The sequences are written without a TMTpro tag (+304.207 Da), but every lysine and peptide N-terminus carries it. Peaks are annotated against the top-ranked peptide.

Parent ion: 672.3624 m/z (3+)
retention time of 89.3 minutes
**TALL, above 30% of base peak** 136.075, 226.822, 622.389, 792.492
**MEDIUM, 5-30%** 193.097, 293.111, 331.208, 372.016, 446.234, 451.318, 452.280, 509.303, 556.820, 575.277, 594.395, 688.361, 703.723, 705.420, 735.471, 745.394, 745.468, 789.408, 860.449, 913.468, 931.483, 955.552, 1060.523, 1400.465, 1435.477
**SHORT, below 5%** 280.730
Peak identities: [(331.208, "y3 +VGR"), (446.234, "y4 +D"), (575.277, "y5 +E"), (688.361, "y6 +L"), (789.408, "y7 +T"), (860.449, "y8 +A"), (931.483, "y9 +A"), (1060.523, "y10 +E"), (452.280, "b1 +F"), (509.303, "b2 +G"), (622.389, "b3 +L"), (735.471, "b4 +L"), (792.492, "b5 +G"), (955.552, "b6 +Y"), (913.468, "y9-H2O"), (594.395, "a3"), (293.111, "internal YE"), (136.075, "imm. Y")]
Top candidate: FGLLGYEAATLEDVGR
Match confidence: 99%
Modifications: only the fixed ones
Formula: C85[13C]7H144N20[15N]2O28
Observed mass: 2014.065 Da

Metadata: Enzyme used for proteolysis: trypsin. Tandem mass spectra were obtained on Orbitrap Fusion Lumos.